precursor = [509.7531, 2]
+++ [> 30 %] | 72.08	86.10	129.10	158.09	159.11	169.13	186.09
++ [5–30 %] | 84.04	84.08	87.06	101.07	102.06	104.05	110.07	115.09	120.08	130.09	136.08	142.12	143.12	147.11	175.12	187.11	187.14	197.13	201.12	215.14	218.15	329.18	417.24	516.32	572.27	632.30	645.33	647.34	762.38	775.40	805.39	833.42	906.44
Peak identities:
158.09  a(2)
186.09  b(2)
129.10  y(1)-H2O
72.08  imm(V)
147.11  y(1)
87.06  a(1)
833.42  y(8)
84.08  imm(K-NH3)
201.12  y(2)-NH3
104.05  imm(M)
218.15  y(2)
84.04  imm(Q-NH3)
130.09  y(1)-NH3
762.38  y(7)
417.24  y(4)
101.07  imm(Q)
647.34  y(6)
329.18  y(3)-NH3
516.32  y(5)
Likeliest peptide: [+57.0215]-GAADMVAQAK (more likely than not)
Neutral mass: 1017.492 Da

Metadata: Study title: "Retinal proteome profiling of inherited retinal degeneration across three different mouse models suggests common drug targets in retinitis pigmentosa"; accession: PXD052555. Sample species: Mus musculus. Sample conditions: material: retina; genotype: Pde6b rd10 homozygous; health: retinitis pigmentosa model; time: postnatal day 38; setting: dark rearing to postnatal day 28, then cyclic light rearing for 9 days; sex: male. For digestion, trypsin was used. Instrument used: Q Exactive. Fragmentation used: HCD.